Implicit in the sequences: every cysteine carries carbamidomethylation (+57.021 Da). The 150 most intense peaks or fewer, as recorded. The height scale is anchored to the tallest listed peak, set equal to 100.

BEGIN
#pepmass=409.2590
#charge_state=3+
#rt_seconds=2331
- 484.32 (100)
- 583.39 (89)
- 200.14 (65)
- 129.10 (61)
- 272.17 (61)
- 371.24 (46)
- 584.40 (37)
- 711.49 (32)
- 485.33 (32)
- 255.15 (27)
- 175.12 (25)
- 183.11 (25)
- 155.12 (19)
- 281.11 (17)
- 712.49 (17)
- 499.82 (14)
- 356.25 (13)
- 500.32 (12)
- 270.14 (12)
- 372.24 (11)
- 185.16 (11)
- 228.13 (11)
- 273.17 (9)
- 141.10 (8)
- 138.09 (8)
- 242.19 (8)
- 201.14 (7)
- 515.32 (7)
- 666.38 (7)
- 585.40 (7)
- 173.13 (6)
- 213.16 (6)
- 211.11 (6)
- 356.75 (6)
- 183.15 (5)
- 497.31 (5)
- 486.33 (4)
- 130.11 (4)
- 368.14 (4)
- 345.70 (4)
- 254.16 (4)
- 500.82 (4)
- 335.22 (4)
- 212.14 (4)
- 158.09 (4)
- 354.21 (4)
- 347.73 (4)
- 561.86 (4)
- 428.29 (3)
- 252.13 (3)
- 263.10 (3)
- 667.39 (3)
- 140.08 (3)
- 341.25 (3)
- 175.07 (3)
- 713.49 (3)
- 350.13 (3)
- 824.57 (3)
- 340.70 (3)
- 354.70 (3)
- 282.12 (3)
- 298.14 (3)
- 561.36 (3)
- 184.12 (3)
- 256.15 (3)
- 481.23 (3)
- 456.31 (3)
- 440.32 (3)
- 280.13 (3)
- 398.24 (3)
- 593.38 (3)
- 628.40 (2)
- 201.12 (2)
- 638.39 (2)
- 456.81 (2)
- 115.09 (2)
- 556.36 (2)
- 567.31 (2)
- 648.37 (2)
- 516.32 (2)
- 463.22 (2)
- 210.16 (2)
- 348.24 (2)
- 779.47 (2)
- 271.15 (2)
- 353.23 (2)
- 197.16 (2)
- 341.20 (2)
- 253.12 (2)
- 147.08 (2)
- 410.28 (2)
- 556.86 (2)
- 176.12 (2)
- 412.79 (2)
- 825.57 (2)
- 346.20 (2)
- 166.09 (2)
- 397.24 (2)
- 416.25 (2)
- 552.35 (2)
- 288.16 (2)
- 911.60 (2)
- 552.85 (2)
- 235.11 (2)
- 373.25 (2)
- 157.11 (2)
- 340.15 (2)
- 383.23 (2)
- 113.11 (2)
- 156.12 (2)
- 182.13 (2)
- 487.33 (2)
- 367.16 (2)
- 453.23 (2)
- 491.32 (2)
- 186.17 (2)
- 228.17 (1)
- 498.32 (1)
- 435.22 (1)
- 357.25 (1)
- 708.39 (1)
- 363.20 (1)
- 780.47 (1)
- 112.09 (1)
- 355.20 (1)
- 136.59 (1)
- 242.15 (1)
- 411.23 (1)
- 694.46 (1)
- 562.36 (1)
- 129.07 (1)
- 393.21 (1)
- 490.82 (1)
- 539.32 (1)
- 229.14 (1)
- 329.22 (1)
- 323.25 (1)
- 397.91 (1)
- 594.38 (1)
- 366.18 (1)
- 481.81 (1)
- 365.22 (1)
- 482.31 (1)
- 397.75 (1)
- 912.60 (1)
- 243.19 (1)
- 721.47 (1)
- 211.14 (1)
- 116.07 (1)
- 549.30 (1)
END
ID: NLSSIKVIVPR (confidence 0.99)
Elemental formula: C55H100N16O15 | Mass error: -0.2 ppm | Intensity explained: 74% | Precursor neutral mass: 1224.755 Da | Order not shown by the fragments: none
Peak assignments: {"484.32": "y_4", "583.39": "y_5", "200.14": "a_2", "272.17": "y_2", "371.24": "y_3", "584.40": "y_5+i", "711.49": "y_6", "485.33": "y_4+i", "255.15": "y_2-NH3", "175.12": "y_1", "183.11": "LS-H2O internal", "712.49": "y_6+i", "499.82": "y_9(2+)", "356.25": "y_6(2+)", "500.32": "y_9(2+)+i", "270.14": "LSS-H2O internal", "372.24": "y_3+i", "185.16": "VI-CO internal", "228.13": "b_2", "273.17": "y_2+i", "242.19": "IK internal", "201.14": "a_2+i", "585.40": "y_5+2i", "173.13": "LS-CO internal", "213.16": "VI internal", "211.11": "b_2-NH3", "356.75": "y_6(2+)+i", "486.33": "y_4+2i", "254.16": "y_2-H2O", "500.82": "y_9(2+)+2i", "158.09": "y_1-NH3", "354.21": "y_3-NH3", "347.73": "y_6-NH3(2+)", "428.29": "SIKV internal", "341.25": "IKV internal", "175.07": "SS internal", "713.49": "y_6+2i", "824.57": "y_7", "298.14": "b_3-NH3", "184.12": "LS-H2O internal+i", "256.15": "y_2-NH3+i", "456.31": "y_8(2+)", "440.32": "KVIV internal", "201.12": "LS internal", "456.81": "y_8(2+)+i", "556.36": "y_10(2+)", "348.24": "y_6-NH3(2+)+i", "271.15": "LSS-H2O internal+i", "353.23": "y_3-H2O", "147.08": "SS-CO internal", "556.86": "y_10(2+)+i", "176.12": "y_1+i", "412.79": "y_7(2+)", "825.57": "y_7+i", "416.25": "SSIK internal", "288.16": "LSS internal", "911.60": "y_8", "373.25": "y_3+2i", "157.11": "y_1-H2O", "491.32": "y_9-H2O(2+)+i", "186.17": "VI-CO internal+i", "357.25": "y_6(2+)+2i", "112.09": "imm R-NH3", "136.59": "y_2(2+)", "694.46": "y_6-NH3", "490.82": "y_9-H2O(2+)", "229.14": "b_2+i", "329.22": "SIK internal", "912.60": "y_8+i", "243.19": "IK internal+i"}

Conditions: Material from Homo sapiens was analysed. Proteins were cut into peptides with trypsin. How were the ions fragmented? By HCD.